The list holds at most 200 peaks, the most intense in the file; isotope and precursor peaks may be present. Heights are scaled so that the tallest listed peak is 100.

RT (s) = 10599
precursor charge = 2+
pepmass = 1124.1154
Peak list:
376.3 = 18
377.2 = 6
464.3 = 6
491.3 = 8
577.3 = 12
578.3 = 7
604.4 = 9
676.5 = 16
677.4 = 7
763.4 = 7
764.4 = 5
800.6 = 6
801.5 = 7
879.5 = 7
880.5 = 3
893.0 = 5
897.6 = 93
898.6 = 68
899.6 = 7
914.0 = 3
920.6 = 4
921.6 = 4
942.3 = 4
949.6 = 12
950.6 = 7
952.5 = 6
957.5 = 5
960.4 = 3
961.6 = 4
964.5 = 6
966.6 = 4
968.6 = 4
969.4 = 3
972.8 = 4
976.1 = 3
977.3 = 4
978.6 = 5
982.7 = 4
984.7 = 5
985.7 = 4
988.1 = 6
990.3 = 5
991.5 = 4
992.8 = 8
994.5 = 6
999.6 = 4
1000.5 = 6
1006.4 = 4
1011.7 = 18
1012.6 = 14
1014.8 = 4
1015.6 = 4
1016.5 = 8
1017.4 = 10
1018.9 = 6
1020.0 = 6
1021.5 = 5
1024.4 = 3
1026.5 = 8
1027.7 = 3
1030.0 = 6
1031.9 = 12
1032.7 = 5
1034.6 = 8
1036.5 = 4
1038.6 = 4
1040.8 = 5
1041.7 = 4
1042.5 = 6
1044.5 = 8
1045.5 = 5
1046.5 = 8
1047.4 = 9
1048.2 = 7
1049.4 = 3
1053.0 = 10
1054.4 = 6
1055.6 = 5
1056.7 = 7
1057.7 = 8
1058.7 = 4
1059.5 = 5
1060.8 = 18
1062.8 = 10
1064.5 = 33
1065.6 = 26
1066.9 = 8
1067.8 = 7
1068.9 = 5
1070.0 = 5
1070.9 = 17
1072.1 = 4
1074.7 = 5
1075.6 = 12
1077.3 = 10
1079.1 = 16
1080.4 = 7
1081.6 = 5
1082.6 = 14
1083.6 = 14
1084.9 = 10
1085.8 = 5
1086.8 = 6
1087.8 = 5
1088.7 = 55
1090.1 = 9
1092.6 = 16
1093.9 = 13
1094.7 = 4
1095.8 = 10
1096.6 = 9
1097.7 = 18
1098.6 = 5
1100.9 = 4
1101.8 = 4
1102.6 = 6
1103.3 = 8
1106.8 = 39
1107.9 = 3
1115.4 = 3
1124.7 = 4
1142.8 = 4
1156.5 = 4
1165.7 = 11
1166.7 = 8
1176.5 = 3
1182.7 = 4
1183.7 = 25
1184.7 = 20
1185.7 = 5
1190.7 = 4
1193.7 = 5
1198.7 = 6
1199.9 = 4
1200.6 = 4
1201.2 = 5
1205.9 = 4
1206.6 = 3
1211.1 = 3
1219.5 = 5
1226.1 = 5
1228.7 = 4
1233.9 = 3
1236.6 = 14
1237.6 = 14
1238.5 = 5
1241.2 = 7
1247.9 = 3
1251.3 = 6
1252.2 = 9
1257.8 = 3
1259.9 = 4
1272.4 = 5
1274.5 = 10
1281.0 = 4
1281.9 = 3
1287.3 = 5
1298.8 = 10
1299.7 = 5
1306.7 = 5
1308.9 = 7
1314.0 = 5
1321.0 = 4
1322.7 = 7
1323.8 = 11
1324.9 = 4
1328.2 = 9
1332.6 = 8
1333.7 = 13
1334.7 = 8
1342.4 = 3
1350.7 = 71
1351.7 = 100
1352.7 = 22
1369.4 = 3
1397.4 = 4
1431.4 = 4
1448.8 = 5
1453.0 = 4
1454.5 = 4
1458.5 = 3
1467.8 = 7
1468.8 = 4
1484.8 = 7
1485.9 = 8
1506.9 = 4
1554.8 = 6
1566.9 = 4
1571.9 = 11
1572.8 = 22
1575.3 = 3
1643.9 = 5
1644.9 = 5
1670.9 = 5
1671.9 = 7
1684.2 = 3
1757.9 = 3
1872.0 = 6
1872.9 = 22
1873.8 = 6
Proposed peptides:
1) [TMT6plex]-FSLVSGEDTANPPVIDK[TMT6plex] [0.99]
Mods: a TMT 6/10/11-plex tag on the N-terminus and a TMT 6/10/11-plex tag on K17; Chemical formula: C95[13C]8H165N21[15N]2O32; Error: -1.7 ppm; Share of listed intensity explained: 32%; Bond coverage: 13 of 16; Protein: Intermembrane lipid transfer protein VPS13C (Vps13c, Q8BX70); Residues: 1273-1289; Taxon: Mus musculus; Neutral mass: 2246.216 Da; Order not shown by the fragments: F1-S2, G6-E7, P13-V14
Identified fragments:
897.6: y6
1350.7: b11
898.6: y6 isotope
1064.5: b8
1183.7: y9
1184.7: y9 isotope
1011.7: y7
376.3: y1
676.5: b4
1236.6: b10
1012.6: y7 isotope
1082.6: y8
1333.7: b11-17
577.3: b3
949.6: b7
1165.7: b9 or y9-18
1571.9: y13
1298.8: y10
604.4: y3
1046.5: b8-18
491.3: y2
1332.6: b11-18
1485.9: y12 isotope
1334.7: b11-17 isotope
1484.8: y12
950.6: b7 isotope
677.4: b4 isotope
1872.0: b16
1554.8: y13-17
800.6: y5
464.3: b2
1670.9: y14
1299.7: y10 isotope
1643.9: b14
1644.9: b14 isotope

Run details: The sample was obtained from Mus musculus. The peptides result from digestion with trypsin. Setup: Orbitrap Fusion Lumos, CID. Fragments were measured at unit resolution, so match them within 0.5 m/z.